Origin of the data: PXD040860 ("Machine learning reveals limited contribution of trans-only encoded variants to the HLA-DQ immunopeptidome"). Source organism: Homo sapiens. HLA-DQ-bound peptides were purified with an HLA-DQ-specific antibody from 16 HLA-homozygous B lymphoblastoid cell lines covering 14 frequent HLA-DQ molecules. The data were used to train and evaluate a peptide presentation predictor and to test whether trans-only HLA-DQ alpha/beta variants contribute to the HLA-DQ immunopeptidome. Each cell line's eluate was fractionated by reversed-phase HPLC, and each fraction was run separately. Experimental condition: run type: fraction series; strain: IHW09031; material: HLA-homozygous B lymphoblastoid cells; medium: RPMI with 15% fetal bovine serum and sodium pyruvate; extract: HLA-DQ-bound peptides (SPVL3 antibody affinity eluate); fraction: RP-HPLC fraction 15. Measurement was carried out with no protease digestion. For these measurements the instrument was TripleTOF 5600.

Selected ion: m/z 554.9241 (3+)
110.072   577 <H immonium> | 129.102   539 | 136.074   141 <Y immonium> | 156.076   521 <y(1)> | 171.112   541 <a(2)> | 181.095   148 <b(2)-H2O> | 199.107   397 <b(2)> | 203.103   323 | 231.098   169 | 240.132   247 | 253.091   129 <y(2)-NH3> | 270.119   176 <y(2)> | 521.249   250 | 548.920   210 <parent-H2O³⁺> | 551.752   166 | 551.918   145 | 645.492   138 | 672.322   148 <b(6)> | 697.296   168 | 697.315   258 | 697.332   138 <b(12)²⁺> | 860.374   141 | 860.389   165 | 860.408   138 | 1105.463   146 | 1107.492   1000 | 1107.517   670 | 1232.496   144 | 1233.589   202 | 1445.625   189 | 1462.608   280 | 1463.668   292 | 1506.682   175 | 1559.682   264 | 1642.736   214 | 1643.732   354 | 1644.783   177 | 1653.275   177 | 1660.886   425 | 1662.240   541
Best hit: TPTEKDEYACRVNH
Match probability: 90%
Mods: none
Calculated monoisotopic mass: 1661.7468 Da
Precursor mass error: +2.2 ppm
Matched intensity: 28%
Bond coverage: 4 of 13
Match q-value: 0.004
Protein match: Beta-2-microglobulin (B2M, P61769)
Organism: Homo sapiens
Observed mass: 1661.750 Da